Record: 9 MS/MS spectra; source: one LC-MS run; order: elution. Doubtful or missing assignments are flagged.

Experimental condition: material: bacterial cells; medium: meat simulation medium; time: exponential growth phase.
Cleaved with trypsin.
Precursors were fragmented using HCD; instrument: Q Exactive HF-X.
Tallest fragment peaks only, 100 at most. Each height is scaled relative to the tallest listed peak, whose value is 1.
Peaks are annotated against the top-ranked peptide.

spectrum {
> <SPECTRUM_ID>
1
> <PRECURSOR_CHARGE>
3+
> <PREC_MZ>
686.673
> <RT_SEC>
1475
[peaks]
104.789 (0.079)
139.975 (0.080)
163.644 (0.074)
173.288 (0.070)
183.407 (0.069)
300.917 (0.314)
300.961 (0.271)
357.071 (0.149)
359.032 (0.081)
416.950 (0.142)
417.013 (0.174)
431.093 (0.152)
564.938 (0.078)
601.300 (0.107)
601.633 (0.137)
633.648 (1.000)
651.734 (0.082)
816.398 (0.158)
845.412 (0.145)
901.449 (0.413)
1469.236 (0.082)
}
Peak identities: no ion series assigned
Proposed sequence: not identified

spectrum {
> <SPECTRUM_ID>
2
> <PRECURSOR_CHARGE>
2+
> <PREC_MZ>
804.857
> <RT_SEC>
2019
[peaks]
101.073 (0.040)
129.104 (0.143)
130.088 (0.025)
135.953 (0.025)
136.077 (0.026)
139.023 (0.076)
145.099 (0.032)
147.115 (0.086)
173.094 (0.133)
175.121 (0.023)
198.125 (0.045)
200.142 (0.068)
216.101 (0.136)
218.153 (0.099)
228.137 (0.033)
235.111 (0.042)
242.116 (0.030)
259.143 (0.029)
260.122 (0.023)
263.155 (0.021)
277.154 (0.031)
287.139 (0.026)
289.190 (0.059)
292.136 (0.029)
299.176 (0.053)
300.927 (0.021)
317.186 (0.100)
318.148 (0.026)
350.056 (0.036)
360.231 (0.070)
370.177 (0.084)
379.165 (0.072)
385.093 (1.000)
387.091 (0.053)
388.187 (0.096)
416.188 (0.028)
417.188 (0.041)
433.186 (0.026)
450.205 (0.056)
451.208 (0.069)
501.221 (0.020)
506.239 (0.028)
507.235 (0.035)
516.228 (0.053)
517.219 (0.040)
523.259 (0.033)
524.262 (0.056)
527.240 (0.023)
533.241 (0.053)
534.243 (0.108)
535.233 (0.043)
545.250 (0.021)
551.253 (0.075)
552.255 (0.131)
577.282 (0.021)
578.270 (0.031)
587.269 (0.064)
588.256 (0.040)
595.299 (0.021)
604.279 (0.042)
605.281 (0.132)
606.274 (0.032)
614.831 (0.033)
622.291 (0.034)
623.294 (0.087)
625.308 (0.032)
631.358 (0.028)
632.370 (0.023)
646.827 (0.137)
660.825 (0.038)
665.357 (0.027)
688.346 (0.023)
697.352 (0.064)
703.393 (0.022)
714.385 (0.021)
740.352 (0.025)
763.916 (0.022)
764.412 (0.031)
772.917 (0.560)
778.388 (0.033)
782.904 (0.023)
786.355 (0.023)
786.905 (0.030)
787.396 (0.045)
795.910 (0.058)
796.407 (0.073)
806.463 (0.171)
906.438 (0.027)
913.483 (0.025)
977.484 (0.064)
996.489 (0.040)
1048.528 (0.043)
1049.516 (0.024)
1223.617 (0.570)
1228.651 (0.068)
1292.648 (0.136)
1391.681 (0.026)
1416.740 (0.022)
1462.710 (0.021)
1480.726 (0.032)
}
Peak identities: no ion series assigned
Proposed sequence: no confident match

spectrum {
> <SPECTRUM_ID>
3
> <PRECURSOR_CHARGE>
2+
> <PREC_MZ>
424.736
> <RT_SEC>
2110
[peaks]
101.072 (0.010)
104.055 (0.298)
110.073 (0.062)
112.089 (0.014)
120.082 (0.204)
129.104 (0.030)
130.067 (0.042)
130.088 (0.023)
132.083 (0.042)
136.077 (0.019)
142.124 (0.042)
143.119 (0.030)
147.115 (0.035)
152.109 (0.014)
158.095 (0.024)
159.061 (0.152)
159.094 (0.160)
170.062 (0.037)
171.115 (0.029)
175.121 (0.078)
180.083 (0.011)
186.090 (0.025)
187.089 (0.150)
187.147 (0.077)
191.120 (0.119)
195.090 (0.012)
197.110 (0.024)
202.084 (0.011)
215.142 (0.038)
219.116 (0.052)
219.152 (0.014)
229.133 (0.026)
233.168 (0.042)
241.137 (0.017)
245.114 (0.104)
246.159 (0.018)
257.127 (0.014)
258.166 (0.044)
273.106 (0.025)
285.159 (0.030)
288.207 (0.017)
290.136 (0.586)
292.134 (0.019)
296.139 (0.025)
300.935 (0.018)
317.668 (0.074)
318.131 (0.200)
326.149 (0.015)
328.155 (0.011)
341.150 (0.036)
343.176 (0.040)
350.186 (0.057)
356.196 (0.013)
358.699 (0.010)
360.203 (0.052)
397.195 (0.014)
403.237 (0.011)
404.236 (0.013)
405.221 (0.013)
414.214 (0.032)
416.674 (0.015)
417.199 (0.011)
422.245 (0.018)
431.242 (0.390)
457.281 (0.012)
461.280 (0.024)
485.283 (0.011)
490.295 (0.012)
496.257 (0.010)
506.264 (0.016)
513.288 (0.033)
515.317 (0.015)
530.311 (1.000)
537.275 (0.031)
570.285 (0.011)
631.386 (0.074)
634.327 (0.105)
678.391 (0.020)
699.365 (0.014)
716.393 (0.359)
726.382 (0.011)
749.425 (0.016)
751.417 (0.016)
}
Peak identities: 101.072: imm Q | 120.082: imm F | 129.104: y1-H2O | 130.088: y1-NH3 | 147.115: y1 | 187.147: a2 | 215.142: b2 | 317.668: y5++ | 404.236: y3-H2O | 405.221: y3-NH3 | 422.245: y3 | 537.275: y4 | 634.327: y5
Proposed sequence: LTPDQFK (low, 50%)
Probable co-eluting peptide: MWVANAR (2+), giving 175.121: y1 | 246.159: y2 | 318.131: b2 | 360.203: y3 | 417.199: b3 | 431.242: y4 | 530.311: y5 | 716.393: y6

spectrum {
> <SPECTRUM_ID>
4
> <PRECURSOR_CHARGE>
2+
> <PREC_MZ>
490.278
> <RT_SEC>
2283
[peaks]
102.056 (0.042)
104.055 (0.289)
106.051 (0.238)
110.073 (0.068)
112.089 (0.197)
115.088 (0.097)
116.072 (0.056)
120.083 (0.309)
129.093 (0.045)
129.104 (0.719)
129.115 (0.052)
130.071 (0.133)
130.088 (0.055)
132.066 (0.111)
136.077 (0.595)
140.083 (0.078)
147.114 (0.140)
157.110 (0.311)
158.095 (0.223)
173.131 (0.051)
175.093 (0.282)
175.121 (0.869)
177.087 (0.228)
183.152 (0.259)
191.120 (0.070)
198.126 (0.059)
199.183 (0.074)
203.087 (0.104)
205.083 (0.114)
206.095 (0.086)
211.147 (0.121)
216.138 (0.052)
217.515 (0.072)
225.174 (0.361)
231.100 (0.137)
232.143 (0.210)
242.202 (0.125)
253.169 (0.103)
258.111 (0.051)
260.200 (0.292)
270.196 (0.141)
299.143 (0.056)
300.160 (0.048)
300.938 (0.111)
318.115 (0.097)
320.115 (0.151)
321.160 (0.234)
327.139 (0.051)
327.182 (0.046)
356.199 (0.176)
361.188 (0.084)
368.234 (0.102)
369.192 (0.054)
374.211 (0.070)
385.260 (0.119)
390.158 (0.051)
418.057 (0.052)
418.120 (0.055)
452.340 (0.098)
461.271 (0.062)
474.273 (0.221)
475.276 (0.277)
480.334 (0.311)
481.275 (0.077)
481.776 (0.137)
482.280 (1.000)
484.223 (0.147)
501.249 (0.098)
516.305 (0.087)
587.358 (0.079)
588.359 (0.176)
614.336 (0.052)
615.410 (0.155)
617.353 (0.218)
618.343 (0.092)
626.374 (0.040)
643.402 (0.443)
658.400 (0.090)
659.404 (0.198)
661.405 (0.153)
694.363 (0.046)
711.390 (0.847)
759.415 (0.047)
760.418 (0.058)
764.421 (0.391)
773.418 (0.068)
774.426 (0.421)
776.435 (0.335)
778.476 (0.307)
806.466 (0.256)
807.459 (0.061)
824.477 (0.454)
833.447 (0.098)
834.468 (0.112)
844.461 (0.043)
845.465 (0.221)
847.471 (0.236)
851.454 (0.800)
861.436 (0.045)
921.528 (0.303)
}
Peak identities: 104.055: imm M | 112.089: imm R-NH3 | 120.083: imm F | 129.115: imm R | 157.110: y1-H2O | 158.095: y1-NH3 | 175.121: y1 | 198.126: b2-H2O | 216.138: b2 | 270.196: y2-H2O | 368.234: y3-NH3 | 385.260: y3 | 481.275: prec-H2O++ | 516.305: y4 | 617.353: y5 | 764.421: y6 | 833.447: y7-H2O | 851.454: y7
Proposed sequence: KSFTMPLR (very high, 98%)
Mods: none; Theoretical neutral mass: 978.5321 Da

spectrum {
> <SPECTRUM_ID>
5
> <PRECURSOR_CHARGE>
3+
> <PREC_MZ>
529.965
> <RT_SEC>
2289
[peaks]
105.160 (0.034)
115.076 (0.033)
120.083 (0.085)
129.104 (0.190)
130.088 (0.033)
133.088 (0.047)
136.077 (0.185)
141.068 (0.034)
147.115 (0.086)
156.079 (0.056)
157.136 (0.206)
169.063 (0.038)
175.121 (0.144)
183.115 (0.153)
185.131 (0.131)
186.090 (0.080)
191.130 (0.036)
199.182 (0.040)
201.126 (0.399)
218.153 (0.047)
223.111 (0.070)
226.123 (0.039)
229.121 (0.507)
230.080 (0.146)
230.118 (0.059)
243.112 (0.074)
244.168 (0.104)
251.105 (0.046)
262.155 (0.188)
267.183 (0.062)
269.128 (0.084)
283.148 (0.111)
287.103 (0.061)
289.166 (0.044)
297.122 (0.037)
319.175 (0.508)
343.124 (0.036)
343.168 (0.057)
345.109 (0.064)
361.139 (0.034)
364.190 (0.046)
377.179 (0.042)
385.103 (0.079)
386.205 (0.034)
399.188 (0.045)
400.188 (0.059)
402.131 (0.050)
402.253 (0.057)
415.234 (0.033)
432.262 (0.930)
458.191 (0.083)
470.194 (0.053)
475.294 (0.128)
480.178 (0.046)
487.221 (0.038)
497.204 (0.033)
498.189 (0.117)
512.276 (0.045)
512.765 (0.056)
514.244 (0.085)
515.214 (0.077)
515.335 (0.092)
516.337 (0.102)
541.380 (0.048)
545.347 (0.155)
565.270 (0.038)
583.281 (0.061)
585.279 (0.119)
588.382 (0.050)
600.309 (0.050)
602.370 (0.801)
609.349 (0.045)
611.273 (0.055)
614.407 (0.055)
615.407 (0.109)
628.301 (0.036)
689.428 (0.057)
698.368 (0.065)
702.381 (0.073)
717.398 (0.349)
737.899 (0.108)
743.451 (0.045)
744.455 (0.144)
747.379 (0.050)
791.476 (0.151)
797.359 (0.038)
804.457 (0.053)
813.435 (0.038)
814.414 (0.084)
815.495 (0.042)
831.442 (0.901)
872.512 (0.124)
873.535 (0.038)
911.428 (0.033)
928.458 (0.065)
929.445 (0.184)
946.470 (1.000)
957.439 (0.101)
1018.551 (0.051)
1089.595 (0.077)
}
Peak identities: no ion series assigned
Proposed sequence: no confident match

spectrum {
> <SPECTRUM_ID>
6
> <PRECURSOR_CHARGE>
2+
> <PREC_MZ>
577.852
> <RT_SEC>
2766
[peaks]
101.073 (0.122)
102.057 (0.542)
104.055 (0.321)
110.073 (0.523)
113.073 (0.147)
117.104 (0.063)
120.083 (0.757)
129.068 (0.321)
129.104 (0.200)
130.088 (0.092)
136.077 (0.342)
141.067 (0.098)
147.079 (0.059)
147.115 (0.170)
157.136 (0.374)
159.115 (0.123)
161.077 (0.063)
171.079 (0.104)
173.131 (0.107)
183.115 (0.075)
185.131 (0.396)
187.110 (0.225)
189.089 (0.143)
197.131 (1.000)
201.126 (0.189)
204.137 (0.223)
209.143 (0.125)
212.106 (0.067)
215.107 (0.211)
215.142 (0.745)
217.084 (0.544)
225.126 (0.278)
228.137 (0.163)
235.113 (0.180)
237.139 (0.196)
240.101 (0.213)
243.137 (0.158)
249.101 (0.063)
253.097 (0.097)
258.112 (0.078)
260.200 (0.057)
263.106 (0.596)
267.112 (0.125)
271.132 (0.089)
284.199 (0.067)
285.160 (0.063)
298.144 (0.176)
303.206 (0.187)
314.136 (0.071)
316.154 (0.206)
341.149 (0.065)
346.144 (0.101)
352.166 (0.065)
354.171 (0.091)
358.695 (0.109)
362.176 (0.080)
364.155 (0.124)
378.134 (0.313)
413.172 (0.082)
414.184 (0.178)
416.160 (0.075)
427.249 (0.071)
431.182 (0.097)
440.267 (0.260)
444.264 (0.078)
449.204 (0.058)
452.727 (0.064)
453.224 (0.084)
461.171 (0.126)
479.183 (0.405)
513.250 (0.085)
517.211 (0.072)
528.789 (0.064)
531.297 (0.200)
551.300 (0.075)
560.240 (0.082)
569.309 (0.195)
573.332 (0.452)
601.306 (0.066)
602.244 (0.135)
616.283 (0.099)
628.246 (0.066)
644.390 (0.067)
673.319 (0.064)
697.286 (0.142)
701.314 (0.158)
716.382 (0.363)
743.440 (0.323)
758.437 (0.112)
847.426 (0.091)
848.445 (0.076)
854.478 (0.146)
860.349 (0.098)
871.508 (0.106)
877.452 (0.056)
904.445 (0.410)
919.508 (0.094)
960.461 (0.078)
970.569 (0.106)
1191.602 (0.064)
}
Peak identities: 101.073: imm Q | 102.057: imm E | 129.104: y1-H2O | 130.088: y1-NH3 | 147.115: y1 | 157.136: a2 | 185.131: b2 | 260.200: y2 | 284.199: b3 | 427.249: y8-H2O++ | 573.332: y5 | 743.440: y7 | 854.478: y8-NH3 | 871.508: y8 | 970.569: y9
Proposed sequence: AIVQGIPSELK (high, 90%)
Mods: none; Theoretical neutral mass: 1153.6707 Da
Probable co-eluting peptide: ELEQTYDHVTSVGMFEHVGK (4+), giving 204.137: y2 | 243.137: b2 | 303.206: y3 | 440.267: y4 | 569.309: y5 | 716.382: y6 | 847.426: y7 | 904.445: y8 | 1191.602: y11

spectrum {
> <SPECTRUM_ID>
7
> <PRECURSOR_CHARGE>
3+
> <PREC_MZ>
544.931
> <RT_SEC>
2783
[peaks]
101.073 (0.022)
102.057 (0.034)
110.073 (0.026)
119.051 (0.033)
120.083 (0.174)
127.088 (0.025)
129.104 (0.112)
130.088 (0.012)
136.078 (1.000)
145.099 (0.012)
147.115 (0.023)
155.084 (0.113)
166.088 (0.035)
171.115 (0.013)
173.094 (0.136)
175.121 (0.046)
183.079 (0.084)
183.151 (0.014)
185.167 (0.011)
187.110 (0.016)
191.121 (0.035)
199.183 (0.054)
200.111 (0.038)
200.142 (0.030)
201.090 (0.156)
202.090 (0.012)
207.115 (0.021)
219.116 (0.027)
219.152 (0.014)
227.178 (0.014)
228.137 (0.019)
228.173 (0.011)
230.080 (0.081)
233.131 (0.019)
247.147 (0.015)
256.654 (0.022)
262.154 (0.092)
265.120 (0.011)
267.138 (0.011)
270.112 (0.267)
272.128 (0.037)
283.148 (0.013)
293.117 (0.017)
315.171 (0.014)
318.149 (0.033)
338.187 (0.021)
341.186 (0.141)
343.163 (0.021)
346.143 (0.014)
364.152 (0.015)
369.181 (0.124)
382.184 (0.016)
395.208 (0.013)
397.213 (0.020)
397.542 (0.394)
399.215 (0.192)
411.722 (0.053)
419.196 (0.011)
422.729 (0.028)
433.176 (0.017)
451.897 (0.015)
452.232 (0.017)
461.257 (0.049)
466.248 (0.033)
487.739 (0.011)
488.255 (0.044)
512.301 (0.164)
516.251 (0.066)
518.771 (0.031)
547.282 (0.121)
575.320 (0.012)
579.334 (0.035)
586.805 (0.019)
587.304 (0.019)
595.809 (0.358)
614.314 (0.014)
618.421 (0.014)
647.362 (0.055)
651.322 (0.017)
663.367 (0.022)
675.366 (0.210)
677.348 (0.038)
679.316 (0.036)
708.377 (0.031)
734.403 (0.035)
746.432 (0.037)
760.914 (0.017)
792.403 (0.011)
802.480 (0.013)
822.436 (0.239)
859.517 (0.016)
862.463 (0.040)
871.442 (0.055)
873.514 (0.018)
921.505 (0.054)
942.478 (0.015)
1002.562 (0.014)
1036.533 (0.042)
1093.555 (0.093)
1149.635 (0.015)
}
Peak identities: no ion series assigned
Proposed sequence: no reliable match

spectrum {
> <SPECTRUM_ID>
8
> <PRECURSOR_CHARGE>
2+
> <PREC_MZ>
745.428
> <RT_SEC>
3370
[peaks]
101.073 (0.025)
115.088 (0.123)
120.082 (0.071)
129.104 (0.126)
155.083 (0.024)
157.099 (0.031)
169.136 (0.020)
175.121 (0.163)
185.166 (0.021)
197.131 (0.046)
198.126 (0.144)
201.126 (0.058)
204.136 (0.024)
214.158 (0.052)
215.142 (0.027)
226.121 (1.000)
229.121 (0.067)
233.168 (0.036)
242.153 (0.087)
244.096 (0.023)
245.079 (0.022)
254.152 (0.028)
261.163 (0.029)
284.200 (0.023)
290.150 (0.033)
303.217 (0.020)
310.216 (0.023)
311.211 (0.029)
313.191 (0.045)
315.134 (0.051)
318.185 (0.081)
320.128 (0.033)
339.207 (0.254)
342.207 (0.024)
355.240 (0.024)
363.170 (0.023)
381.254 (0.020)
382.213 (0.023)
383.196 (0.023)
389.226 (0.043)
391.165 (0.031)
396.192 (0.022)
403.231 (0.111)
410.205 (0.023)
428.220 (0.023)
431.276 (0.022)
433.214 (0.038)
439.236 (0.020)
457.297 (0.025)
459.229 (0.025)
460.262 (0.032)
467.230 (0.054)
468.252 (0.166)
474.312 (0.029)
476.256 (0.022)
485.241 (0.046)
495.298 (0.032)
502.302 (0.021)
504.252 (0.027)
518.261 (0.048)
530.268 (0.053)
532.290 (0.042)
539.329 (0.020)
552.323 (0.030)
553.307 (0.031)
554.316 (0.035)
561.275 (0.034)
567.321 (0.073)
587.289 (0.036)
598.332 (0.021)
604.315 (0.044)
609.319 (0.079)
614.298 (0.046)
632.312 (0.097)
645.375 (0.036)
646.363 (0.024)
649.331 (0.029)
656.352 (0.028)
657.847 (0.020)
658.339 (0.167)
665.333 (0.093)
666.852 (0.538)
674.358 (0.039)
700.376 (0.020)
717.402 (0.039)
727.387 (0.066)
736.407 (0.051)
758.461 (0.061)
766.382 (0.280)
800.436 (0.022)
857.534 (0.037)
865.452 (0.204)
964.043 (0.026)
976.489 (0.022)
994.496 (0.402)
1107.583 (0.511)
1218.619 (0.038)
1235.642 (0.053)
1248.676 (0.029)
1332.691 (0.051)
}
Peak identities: no ion series assigned
Proposed sequence: none found

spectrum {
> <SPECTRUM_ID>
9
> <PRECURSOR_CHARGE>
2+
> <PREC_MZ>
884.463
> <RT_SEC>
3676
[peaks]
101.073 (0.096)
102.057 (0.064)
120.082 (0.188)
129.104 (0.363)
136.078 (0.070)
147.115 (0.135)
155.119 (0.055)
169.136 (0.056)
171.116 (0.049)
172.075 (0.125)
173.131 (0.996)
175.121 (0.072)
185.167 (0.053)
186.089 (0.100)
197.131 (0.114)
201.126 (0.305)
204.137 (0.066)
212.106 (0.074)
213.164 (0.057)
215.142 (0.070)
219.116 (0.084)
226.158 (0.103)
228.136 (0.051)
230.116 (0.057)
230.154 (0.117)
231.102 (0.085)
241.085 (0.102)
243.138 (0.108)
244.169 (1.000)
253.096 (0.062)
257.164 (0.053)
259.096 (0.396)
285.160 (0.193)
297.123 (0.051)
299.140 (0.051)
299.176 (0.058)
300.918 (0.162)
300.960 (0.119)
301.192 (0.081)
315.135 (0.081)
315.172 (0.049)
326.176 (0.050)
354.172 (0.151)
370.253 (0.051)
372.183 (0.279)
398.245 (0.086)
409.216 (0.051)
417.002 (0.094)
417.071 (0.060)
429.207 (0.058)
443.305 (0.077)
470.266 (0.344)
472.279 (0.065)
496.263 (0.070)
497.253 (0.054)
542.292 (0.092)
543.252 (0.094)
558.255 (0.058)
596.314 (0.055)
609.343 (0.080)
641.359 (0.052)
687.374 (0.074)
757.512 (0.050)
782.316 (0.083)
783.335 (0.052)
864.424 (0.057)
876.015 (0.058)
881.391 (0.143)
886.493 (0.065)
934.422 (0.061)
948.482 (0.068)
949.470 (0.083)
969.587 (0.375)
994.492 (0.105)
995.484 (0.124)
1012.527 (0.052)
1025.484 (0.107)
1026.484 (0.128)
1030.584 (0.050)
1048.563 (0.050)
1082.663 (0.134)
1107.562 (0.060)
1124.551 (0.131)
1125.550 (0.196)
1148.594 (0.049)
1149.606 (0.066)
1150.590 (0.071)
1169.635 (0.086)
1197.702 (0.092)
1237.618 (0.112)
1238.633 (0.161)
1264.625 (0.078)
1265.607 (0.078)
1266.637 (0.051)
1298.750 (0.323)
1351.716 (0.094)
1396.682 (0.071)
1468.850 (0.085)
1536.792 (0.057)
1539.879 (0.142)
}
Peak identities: no ion series assigned
Proposed sequence: unknown